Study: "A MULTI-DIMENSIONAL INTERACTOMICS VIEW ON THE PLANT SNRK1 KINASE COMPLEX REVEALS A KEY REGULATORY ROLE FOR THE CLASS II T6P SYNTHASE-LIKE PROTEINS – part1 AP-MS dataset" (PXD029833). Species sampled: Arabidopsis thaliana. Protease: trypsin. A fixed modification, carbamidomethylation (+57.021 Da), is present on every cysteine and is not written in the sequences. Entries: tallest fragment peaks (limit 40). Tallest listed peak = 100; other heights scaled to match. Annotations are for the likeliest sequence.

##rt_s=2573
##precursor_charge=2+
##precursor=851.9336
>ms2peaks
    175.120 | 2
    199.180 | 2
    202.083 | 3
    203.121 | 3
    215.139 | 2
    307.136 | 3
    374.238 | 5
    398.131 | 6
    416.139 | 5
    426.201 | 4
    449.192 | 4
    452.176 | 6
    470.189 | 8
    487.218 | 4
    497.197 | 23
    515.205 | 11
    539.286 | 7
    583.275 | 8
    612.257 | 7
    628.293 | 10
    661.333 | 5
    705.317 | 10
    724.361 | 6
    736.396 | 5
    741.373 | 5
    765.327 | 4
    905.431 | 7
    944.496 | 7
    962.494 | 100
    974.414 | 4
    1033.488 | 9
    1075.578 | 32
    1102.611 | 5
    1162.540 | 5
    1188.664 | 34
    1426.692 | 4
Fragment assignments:
y3	374.238
b4-H2O	398.131
b4	416.139
b5-H2O	497.197
b5	515.205
b6	628.293
y7	736.396
b7	741.373
y9	962.494
y10	1075.578
y11	1188.664
Candidate: EGDNVLLPEFGGTQVK [probable]
Chemical formula: C75H119N19O26
Error: -2.8 ppm
Intensity explained: 64%
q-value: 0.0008
Observed mass: 1701.853 Da